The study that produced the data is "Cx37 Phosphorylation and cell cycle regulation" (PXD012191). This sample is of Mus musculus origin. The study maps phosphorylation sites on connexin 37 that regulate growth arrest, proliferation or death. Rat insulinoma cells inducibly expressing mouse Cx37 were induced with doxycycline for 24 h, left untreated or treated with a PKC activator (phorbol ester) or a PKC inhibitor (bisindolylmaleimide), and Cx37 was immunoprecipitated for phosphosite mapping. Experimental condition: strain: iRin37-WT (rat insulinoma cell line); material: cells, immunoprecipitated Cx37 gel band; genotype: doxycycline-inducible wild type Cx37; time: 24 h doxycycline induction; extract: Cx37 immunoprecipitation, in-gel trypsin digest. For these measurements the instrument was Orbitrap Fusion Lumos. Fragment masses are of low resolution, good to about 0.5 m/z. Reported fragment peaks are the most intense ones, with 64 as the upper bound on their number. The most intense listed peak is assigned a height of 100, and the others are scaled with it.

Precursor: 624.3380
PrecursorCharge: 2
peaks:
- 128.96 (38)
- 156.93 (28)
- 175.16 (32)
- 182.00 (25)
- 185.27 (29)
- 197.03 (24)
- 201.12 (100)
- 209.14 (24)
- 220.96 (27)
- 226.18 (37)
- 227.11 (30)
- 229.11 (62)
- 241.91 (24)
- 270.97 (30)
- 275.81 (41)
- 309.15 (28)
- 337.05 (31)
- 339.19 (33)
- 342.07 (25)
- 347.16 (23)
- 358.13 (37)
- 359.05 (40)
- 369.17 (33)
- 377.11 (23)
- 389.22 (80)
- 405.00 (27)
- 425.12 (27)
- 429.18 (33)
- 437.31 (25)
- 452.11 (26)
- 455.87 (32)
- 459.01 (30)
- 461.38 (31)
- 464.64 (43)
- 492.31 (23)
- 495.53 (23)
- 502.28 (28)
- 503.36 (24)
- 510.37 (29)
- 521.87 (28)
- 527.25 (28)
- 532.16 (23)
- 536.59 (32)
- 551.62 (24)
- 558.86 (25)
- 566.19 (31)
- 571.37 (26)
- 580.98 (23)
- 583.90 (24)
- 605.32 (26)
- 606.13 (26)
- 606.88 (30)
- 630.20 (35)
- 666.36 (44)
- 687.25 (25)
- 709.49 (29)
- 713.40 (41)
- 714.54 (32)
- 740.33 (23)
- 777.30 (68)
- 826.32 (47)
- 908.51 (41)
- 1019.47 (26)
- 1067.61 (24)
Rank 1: DLEIM(ox)QILTR
Estimated probability: 99%
Next best: none found
Modified residues: oxidation on M5; Elemental formula: C53H94N14O18S; Precursor error: +1.9 ppm; Intensity explained: 24%; Cleavages seen: 7 of 9; Taxon: Mus musculus; Neutral mass: 1246.661 Da; Stretches of unproven order: D1-L2, L8-T9
Fragment ions:
ion	m/z
y(1)	175.16
y(3)	389.22
y(4)	502.28
y(5)	630.20
y(6)	777.30
y(8)	1019.47
y(8)++	510.37
b(2)	229.11
b(3)	358.13
a(2)	201.12